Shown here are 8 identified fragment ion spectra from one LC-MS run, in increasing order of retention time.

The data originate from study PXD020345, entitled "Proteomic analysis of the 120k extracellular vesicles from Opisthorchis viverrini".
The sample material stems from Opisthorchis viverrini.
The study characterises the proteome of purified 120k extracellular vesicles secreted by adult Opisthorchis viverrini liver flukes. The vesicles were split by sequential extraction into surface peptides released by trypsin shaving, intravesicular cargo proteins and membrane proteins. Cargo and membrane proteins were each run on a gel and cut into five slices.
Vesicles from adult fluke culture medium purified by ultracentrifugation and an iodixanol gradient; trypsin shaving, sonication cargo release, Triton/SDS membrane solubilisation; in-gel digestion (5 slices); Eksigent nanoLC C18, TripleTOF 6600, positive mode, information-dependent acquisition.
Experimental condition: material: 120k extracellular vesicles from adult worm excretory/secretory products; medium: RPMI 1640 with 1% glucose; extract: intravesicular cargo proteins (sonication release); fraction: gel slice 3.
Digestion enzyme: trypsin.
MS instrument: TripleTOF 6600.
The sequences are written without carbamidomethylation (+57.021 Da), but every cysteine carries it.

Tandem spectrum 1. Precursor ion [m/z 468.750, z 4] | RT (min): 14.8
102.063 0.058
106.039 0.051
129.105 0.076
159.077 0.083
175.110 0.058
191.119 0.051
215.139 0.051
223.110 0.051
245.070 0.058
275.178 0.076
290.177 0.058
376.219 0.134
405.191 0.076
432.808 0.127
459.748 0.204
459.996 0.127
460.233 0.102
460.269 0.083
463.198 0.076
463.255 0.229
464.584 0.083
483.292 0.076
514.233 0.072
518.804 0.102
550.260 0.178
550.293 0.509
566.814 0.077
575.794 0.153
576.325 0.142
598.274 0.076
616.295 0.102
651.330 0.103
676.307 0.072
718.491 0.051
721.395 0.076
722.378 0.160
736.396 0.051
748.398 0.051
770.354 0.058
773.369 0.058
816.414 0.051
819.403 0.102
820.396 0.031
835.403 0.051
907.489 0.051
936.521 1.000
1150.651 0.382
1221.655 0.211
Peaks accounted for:
129.11: y1-H2O
159.08: internal TG
215.14: internal TL
275.18: y3
376.22: y4
459.75: b9-H2O²⁺
460.23: y10-NH3²⁺
460.27: b9-NH3²⁺
463.26: y5
550.29: y6
566.81: b11-H2O²⁺
575.79: b11²⁺
651.33: y7
722.38: y8
748.40: b7-H2O
819.40: y9-H2O
820.40: y9-NH3
936.52: b9
1150.65: b11
1221.66: b12
Assignment: KTLGHTQLGVDATSSTGAK
Conf.: probable
Intensity explained: 64%
Bond coverage: 7 of 18
Protein: C2 domain-containing protein (T265_03149, A0A075A497)

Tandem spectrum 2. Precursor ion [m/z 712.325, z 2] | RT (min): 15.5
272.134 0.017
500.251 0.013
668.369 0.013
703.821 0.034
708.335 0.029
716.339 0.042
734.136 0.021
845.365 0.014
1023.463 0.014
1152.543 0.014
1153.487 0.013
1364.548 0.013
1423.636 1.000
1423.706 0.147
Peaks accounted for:
272.13: b2
500.25: b4
703.82: p-NH3²⁺
708.34: y5
716.34: b6
845.37: b7
1023.46: y8
1152.54: y9
1423.64: p
Assignment: RDEVTDEQFER
Conf.: probable
Intensity explained: 85%
Bond coverage: 5 of 10
Protein: Annexin (T265_08893, A0A074Z7L5)

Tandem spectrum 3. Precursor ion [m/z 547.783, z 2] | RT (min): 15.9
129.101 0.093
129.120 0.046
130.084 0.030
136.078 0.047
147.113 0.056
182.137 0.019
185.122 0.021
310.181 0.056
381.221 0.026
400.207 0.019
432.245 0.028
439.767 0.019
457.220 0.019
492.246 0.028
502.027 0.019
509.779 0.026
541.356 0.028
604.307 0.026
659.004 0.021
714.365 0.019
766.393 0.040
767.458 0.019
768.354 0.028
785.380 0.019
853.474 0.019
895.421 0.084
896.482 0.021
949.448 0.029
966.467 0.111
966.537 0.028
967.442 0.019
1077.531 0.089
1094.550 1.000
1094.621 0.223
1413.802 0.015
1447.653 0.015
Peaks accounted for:
129.10: y1-H2O
130.08: y1-NH3
136.08: Imm-Y
147.11: y1
310.18: y2
381.22: y3
400.21: b4
457.22: internal AWQA
492.25: y4-NH3
714.37: b6
766.39: y6
768.35: b7-NH3
785.38: b7
895.42: y7
949.45: y8-NH3
966.47: y8
Assignment: KAEAWQAYK
Conf.: secure
Intensity explained: 29%
Bond coverage: 7 of 8
Protein: Flotillin C-terminal domain-containing protein (T265_04251, A0A074ZNV0)

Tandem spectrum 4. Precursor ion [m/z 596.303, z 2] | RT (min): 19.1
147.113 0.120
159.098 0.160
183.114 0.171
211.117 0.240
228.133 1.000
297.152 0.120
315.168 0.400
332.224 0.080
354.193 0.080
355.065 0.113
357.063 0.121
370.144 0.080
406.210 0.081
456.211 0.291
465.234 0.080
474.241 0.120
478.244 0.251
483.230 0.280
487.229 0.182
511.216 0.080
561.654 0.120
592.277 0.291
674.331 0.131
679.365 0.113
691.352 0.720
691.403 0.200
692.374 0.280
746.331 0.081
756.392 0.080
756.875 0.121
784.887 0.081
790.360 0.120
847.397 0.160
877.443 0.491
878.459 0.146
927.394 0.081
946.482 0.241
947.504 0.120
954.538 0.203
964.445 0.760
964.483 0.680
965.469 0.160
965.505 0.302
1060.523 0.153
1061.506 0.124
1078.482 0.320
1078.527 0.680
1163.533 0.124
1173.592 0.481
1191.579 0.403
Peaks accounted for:
147.11: y1
228.13: b2
297.15: b3-H2O
315.17: b3
474.24: y8-NH3²⁺
478.24: y4
483.23: b4-H2O
487.23: internal NSWV
592.28: y5
674.33: y6-NH3
691.35: y6
877.44: y7
878.46: y7 13C
927.39: b8-NH3
946.48: y8-H2O
964.48: y8
1060.52: y9-H2O
1061.51: y9-NH3
1078.53: y9
Assignment: INSWVNTETK
Conf.: secure
Intensity explained: 52%
Bond coverage: 7 of 9

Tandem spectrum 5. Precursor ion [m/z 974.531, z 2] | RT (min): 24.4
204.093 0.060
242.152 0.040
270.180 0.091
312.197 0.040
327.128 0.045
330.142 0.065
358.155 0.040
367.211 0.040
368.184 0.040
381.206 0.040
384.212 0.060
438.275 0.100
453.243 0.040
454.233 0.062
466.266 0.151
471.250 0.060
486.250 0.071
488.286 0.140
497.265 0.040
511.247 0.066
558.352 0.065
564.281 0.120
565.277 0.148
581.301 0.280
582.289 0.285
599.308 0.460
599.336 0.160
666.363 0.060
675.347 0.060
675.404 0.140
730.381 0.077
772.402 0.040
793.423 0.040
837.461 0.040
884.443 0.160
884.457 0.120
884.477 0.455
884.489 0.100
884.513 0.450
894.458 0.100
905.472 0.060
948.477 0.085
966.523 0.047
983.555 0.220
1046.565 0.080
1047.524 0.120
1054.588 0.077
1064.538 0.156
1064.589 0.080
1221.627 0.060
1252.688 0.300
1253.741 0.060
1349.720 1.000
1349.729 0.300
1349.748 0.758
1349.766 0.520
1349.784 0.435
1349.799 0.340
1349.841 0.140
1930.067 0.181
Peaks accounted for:
270.18: b3
327.13: internal PGGD
330.14: internal NSQ
367.21: b4-NH3
384.21: b4
453.24: b5-H2O
454.23: b5-NH3
466.27: internal PPTAV
471.25: b5
511.25: internal PGGDLA
558.35: y5
581.30: b6-H2O
582.29: b6-NH3
599.31: b6
666.36: y14-H2O²⁺
730.38: y7
793.42: b8
884.49: y9
894.46: b9
948.48: b10-NH3
966.52: y10-NH3
983.56: y10
1046.57: b11-H2O
1047.52: b11-NH3
1054.59: y11
1064.59: b11
1252.69: y13
1349.75: y14
Assignment: LGVNSQPPTAVPGGDLAQVK
Conf.: secure
Intensity explained: 40%
Bond coverage: 11 of 19

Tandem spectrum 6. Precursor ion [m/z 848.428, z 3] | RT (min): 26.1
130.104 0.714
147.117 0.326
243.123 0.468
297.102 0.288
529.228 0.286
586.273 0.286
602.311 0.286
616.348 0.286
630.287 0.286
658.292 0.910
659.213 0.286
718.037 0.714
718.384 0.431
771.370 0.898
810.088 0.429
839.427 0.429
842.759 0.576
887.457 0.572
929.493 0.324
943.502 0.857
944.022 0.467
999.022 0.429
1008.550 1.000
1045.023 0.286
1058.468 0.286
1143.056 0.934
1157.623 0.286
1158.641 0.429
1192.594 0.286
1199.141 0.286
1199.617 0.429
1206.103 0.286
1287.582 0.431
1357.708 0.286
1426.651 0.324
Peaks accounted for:
147.12: y1
529.23: b4
630.29: a5
658.29: b5
718.04: y19³⁺
718.38: y19³⁺ 13C
771.37: b6
810.09: y21³⁺
842.76: p-NH3³⁺
943.50: y17²⁺
999.02: y18-H2O²⁺
1058.47: b9
1157.62: y10
1206.10: y21-NH3²⁺
1287.58: b11
1357.71: y12
Assignment: DLYHELSAEQTVTNDRPTNVIK
Conf.: probable
Intensity explained: 48%
Bond coverage: 10 of 21

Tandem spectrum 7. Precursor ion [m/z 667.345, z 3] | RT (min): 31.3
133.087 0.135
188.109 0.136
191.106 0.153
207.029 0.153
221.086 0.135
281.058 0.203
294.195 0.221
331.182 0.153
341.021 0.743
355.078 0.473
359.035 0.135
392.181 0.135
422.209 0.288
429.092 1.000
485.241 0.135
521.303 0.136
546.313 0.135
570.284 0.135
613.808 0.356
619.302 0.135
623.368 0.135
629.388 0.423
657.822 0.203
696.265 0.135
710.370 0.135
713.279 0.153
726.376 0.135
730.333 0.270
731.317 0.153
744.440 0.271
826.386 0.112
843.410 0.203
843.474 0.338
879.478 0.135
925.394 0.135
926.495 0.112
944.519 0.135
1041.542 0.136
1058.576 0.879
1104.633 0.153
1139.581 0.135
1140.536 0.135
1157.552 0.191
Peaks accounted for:
629.39: y5
713.28: b7-NH3
726.38: y6-H2O
730.33: b7
744.44: y6
826.39: b8-NH3
843.41: b8
843.47: y7
879.48: y16²⁺
926.50: y8-H2O
944.52: y8
1041.54: y9-NH3
1058.58: y9
1139.58: b11-H2O
1140.54: b11-NH3
1157.55: b11
Assignment: QNNSSAQLVNTVDPLIMR
Conf.: probable
Intensity explained: 38%
Bond coverage: 8 of 17

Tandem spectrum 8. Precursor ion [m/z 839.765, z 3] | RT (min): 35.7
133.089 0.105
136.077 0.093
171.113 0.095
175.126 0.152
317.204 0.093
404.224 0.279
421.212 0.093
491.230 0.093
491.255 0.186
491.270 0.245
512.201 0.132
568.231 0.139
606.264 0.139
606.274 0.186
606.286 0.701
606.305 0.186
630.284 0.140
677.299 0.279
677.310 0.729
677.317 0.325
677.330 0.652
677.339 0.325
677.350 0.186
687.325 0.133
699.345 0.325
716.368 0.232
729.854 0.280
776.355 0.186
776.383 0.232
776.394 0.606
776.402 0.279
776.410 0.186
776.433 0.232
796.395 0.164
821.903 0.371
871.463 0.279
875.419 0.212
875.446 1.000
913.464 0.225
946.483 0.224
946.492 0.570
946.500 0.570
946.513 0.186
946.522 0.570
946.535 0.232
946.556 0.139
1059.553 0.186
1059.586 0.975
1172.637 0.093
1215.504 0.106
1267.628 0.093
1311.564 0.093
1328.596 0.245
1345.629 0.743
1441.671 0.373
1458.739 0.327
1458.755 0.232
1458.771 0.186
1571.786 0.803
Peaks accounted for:
171.11: internal IG
317.20: y3
404.22: y4
491.26: y5
606.29: y6
677.32: y7
699.35: b8-NH3
716.37: b8
776.39: y8
875.45: y9
913.46: b10-NH3
946.49: y10
1059.59: y11
1172.64: y12
1328.60: b14-NH3
1345.63: b14
1441.67: b15-NH3
1458.74: b15
1571.79: b16
Assignment: SSSGNIGITLNDGEIIAVVADSSAAR
Conf.: probable
Intensity explained: 47%
Bond coverage: 11 of 25
Protein: PDZ/DHR/GLGF domain protein (X801_00419, A0A1S8XAB9)